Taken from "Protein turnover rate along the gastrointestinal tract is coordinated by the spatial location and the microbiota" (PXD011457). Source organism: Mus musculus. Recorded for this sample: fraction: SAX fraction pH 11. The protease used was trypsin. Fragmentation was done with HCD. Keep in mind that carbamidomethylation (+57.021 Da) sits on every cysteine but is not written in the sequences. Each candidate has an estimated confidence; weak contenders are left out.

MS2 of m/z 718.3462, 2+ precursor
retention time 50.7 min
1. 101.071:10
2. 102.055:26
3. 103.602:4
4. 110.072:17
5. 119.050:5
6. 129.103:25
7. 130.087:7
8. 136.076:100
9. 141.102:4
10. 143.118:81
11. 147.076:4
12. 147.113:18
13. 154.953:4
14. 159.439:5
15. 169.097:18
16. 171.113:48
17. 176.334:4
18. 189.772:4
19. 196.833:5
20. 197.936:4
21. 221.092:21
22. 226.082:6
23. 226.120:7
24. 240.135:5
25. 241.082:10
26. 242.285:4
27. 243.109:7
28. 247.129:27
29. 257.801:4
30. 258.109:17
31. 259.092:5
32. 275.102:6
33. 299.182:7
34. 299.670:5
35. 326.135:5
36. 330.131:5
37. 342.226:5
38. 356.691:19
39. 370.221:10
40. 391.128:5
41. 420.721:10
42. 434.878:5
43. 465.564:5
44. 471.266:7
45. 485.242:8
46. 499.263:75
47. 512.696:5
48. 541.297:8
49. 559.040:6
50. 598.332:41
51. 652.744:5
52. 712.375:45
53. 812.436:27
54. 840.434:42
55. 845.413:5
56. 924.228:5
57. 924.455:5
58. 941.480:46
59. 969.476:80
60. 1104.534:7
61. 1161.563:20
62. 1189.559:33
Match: RAAAEVNQEYGLD (prob. 0.99)
Modified residues: none | Chemical formula: C60H94N18O23 | Error: +2.7 ppm | Intensity explained: 77% | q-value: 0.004 | Protein: Fumarate hydratase, mitochondrial (Fh, P97807) | Residues: 98-110 | Species: Mus musculus | Precursor neutral mass: 1434.678 Da | Peptide ends: one end was not made by the enzyme | Residues the ladder does not order: R1-A3, Y10-G11, L12-D13
Marked peaks:
y(2)	247.13
b(3)	299.18
b(4)	370.22
b(5)	499.26
b(6)	598.33
b(6)(2+)	299.67
b(7)	712.38
b(7)(2+)	356.69
b(8)	840.43
b(8)(2+)	420.72
b(9)	969.48
b(9)(2+)	485.24
b(11)	1189.56
a(4)	342.23
a(5)	471.27
a(8)	812.44
a(9)	941.48
a(11)	1161.56
int(GL-28)	143.12
int(GL)	171.11
int(YG)	221.09
int(NQ)	243.11
int(QE)	258.11
imm(Q)	101.07
imm(E)	102.06
imm(Y)	136.08